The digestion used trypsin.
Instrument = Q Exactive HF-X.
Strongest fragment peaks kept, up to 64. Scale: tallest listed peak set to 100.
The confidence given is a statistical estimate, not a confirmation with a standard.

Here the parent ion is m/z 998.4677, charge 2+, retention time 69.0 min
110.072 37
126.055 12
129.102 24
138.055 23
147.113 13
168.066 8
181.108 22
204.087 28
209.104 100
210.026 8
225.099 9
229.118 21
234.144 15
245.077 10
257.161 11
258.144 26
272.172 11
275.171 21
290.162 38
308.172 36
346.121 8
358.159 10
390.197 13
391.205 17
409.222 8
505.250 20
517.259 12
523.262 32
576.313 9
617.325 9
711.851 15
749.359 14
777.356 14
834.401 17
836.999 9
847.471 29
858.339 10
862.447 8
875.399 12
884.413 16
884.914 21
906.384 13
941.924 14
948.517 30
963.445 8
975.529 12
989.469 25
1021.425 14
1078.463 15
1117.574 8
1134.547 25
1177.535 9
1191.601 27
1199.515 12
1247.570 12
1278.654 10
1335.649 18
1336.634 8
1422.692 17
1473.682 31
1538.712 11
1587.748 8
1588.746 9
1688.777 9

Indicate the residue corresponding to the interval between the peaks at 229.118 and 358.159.
Here the gap is 129.041, a match for glutamate (E) with its residue mass of 129.043.

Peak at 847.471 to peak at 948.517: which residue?
A residue mass of 101.048, that of threonine (T), matches the observed gap of 101.046.

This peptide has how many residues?
Number of residues: 19.

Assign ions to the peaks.
147.11 y(1), 234.14 y(2), 576.31 y(5), 847.47 y(8), 948.52 y(9), 1191.60 y(11), 1278.65 y(12), 1335.65 y(13), 1422.69 y(14), 711.85 y(14)(2+), 884.41 y(17)(2+), 941.92 y(18)(2+), 229.12 b(2), 358.16 b(3), 129.10 y(1)-H2O, 1117.57 y(10)-NH3, 875.40 y(17)-H2O(2+), 989.47 prec-H2O(2+), 346.12 DET internal, 884.91 y(17)(2+) iso1

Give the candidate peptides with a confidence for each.
1. IDETDSGSGWTGTLRGESK (prob. 0.99)